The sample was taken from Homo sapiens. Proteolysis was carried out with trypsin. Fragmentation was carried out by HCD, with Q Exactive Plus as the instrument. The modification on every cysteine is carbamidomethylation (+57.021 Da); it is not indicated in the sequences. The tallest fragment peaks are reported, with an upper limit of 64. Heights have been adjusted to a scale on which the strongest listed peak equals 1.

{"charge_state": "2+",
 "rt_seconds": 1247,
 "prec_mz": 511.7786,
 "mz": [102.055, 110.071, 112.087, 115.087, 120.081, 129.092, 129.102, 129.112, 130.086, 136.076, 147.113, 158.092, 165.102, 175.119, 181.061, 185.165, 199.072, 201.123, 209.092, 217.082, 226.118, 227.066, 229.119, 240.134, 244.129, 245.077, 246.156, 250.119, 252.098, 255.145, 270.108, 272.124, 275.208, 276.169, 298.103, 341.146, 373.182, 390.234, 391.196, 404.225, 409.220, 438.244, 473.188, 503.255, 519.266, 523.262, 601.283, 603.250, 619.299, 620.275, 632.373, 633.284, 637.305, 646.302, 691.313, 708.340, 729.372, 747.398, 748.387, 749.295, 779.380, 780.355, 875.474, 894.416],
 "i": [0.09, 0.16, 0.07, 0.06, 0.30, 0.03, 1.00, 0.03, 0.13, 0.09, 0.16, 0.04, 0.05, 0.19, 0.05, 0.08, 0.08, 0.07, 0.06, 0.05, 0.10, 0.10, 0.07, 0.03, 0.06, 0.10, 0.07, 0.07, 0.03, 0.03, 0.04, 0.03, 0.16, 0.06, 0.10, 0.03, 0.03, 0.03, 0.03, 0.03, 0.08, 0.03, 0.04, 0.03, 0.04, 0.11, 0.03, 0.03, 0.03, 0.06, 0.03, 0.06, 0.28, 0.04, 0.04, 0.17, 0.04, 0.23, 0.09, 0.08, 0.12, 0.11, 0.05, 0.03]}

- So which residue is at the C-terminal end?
  Lysine, written K.

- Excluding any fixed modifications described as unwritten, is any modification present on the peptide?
  No, none to report.

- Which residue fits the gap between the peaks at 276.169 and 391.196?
  That is a gap of 115.027, so it matches aspartate (D) (residue mass 115.027).

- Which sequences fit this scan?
  FKDLEDKK - high

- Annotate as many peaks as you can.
    129.102 y1-H2O
  120.081 Imm-F
  747.398 y6
  275.208 y2
  147.113 y1
  130.086 y1-NH3
  102.055 Imm-E
  276.169 b2
  244.129 b4-NH3^2+
  875.474 y7
  473.188 DLED internal
  729.372 y6-H2O
  391.196 b3
  390.234 y3
  438.244 y7^2+
  373.182 b3-H2O
Apparently also in the isolation window: EDAANNYAR, charge 2, m/z 512.23; its peaks: y1 175.119, b2 245.077, y2 246.156, y3 409.220, y4 523.262, y5 637.305, y6 708.340, y7 779.380